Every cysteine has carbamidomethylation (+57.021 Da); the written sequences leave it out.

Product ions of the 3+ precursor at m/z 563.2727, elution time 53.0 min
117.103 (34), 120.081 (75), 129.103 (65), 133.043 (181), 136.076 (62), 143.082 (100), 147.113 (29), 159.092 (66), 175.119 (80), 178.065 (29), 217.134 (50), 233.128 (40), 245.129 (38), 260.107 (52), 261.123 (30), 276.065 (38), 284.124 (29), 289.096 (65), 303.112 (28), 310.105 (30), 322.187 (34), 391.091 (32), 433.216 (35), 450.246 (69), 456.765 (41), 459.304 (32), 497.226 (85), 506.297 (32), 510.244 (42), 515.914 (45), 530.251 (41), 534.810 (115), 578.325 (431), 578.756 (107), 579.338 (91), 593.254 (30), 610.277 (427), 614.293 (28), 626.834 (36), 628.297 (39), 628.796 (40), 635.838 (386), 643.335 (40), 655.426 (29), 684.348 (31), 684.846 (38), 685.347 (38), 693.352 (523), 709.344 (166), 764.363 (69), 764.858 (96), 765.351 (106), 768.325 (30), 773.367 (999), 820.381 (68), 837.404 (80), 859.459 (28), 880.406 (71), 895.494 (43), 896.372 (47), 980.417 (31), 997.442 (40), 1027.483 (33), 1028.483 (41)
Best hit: [+43.0058]-VCDDSGVIRLHMSR
Confidence in the match: secure, 99%
PTMs: carbamylation on the N-terminus
Theoretical neutral mass: 1686.7930 Da
Error: +1.9 ppm
Matched intensity: 58%
Backbone bonds with an ion: 10 of 13
Organism: Homo sapiens
Observed mass: 1686.796 Da
Order not shown by the fragments: I8-R9, H11-S13
Peaks accounted for: 175.119: y1 +R, 530.251: y4 +HMS, 643.335: y5 +L, 456.765: y7^2+ +IR, 506.297: y8^2+ +V, 534.810: y9^2+ +G, 578.325: y10^2+ +S, 635.838: y11^2+ +D, 693.352: y12^2+ +D, 773.367: y13^2+ +C, 515.914: y13^3+, 143.082: b1 +[+43.0058]-V, 303.112: b2 +C, 895.494: y7-NH3, 626.834: y11-H2O^2+, 684.348: y12-H2O^2+, 764.363: y13-H2O^2+, 764.858: y13-NH3^2+, 276.065: int. CD, 391.091: int. CDD, 133.043: imm(C(cam)), 684.846: y12-H2O^2+ isotope, 685.347: y12-H2O^2+ 2nd isotope

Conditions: The specimen is from Homo sapiens. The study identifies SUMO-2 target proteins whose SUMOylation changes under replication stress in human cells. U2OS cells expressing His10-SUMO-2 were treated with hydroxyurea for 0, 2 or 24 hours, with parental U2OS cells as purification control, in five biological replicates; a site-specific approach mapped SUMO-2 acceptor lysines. The sample: strain: U2OS; treatment: hydroxyurea; time: 2 h; extract: His10-SUMO-2 conjugate purification (denaturing). Enzyme: trypsin. The spectra were recorded with HCD fragmentation.